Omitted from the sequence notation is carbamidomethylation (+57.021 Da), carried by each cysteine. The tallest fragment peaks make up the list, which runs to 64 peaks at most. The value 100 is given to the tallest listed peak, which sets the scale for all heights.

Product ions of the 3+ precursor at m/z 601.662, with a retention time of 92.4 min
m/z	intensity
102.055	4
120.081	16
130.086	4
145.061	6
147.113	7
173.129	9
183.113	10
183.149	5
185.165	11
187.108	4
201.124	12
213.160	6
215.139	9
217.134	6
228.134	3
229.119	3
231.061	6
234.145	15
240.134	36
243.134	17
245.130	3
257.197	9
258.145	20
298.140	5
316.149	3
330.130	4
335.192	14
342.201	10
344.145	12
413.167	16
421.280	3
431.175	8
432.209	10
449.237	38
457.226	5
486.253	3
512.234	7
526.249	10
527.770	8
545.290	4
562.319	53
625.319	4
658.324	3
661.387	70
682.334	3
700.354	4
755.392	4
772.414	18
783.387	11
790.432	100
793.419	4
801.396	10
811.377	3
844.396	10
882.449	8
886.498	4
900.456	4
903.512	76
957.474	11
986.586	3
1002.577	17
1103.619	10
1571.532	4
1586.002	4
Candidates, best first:
1. GSLLDDVTVIEVLNTSK (99%)
Chemical formula: C78H135N19O29; Intensity explained: 83%; Backbone bonds with an ion: 13 of 16; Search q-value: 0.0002; From protein: Male fertility factor kl3 (kl-3, A8Y5B7); Neutral mass: 1801.964 Da; Residues the ladder does not order: G1-S2, L4-D5, D6-V7
Fragment assignments: immonium E = 102.055; y1-NH3 = 130.086; b2 = 145.061; y1 = 147.113; int. SL-CO = 173.129; int. SL-H2O = 183.113; int. VI-CO = 185.165; int. SL = 201.124; int. VI = 213.160; int. IE-CO = 215.139; int. LN = 228.134; int. LD = 229.119; int. DD = 231.061; y2 = 234.145; b3-H2O = 240.134; int. IE = 243.134; b3 = 258.145; int. DVT-H2O = 298.140; int. DVT = 316.149; int. DDV = 330.130; y3 = 335.192; int. LLD = 342.201; int. LDD = 344.145; int. DDVT = 431.175; y4-NH3 = 432.209; y4 = 449.237; int. LLDD = 457.226; b5 = 486.253; y5-NH3 = 545.290; y5 = 562.319; y6 = 661.387; b7-H2O = 682.334; b7 = 700.354; y7-H2O = 772.414; b8-H2O = 783.387; y7 = 790.432; b8 = 801.396; b9-H2O = 882.449; y8-NH3 = 886.498; b9 = 900.456; y8 = 903.512; y9 = 1002.577; y10 = 1103.619

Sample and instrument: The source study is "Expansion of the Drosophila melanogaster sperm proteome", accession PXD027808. Organism: Drosophila melanogaster. Proteomic analysis of sperm isolated from seminal vesicles of Drosophila melanogaster males to expand the sperm proteome. Sperm came from 7-day-old virgin and mated males, about 300 males pooled per replicate, with two biological replicates per condition planned. The protein sample was treated with trypsin for digestion. Instrument of acquisition: Q Exactive.